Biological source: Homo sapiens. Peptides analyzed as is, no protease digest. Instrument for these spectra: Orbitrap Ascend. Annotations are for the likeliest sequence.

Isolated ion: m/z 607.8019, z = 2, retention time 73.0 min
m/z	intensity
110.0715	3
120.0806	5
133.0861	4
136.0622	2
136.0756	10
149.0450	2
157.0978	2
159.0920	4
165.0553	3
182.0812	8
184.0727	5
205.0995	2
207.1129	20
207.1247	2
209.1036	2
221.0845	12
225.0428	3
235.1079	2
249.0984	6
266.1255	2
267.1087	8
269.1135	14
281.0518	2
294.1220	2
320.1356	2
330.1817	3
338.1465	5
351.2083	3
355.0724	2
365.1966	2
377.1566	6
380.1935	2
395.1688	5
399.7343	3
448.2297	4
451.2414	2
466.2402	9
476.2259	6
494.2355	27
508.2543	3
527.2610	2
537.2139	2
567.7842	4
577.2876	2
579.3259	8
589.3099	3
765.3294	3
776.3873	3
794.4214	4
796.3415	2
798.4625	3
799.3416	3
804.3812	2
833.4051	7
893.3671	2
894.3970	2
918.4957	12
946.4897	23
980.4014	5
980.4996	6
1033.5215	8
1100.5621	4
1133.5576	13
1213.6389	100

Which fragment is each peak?
y1 +Y = 182.0812, y2 +S = 269.1135, y7 = 794.4214, y8 +W = 980.4996, b2 +AY = 235.1079, b4 +WR = 577.2876, b6 +QA = 776.3873, b7 +G = 833.4051, b8 +L = 946.4897, b9 +S = 1033.5215, b9-H2O^2 = 508.2543, a2 = 207.1129, a8 = 918.4957, immonium Y = 136.0756, immonium W = 159.0920

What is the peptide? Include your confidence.
AYWRQAGLSY, 0.99

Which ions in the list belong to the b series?
b2, b4, b6, b7, b8 and b9.